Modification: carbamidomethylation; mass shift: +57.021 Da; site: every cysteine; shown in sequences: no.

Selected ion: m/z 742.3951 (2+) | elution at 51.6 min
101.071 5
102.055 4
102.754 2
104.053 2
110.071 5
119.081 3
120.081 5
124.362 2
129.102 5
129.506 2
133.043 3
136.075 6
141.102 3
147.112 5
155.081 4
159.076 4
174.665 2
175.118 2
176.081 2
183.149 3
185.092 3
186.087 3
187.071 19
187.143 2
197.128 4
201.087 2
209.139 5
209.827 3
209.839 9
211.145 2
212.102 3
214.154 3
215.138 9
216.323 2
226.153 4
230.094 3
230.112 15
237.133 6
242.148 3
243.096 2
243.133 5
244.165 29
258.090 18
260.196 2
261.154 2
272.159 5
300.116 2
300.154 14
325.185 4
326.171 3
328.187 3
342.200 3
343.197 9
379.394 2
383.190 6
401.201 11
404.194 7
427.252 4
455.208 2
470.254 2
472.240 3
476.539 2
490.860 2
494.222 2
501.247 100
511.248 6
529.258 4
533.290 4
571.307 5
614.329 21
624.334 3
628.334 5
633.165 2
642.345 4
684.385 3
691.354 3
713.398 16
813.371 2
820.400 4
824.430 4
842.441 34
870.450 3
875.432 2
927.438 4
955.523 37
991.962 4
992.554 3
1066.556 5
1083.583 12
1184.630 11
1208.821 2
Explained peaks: 147.11 (y1); 244.17 (y2); 404.19 (y3); 501.25 (y4); 614.33 (y5); 713.40 (y6); 842.44 (y7); 955.52 (y8); 1083.58 (y9); 1184.63 (y10); 187.07 (b2); 300.15 (b3); 401.20 (b4); 529.26 (b5); 642.35 (b6); 870.45 (b8); 129.10 (y1-H2O); 226.15 (y2-H2O); 824.43 (y7-H2O); 1066.56 (y9-NH3); 533.29 (y9-H2O^2); 383.19 (b4-H2O); 511.25 (b5-H2O); 624.33 (b6-H2O); 159.08 (a2); 272.16 (a3); 183.15 (internal IP-CO); 187.14 (internal IT-CO); 197.13 (internal IT-H2O); 211.15 (internal IP); 212.10 (internal TQ-H2O); 214.15 (internal QL-CO); 215.14 (internal IT); 230.09 (internal PC-CO); 230.11 (internal TQ); 242.15 (internal QL); 243.13 (internal EI); 258.09 (internal PC); 325.19 (internal ITQ-H2O); 342.20 (internal LEV); 343.20 (internal ITQ); 472.24 (internal EITQ); 101.07 (imm. Q); 102.06 (imm. E); 133.04 (imm. C(cam))
Hits:
#1 GEITQLEVIPCPK	99%
Precursor error: +0.3 ppm | Share of listed intensity explained: 77% | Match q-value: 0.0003 | Protein: NPC intracellular cholesterol transporter 2-like (LOC116295019, A0A6P8HQC9) | Position in protein: 34-46 | Precursor neutral mass: 1482.776 Da

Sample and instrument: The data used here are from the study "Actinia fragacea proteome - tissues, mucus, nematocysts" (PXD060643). organism=Actinia fragacea. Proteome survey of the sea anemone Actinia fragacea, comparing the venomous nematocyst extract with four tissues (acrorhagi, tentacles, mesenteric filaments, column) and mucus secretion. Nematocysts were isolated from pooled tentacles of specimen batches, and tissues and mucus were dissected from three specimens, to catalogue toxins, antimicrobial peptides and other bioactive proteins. Protein digestion was performed with trypsin. The instrument used was Q Exactive HF.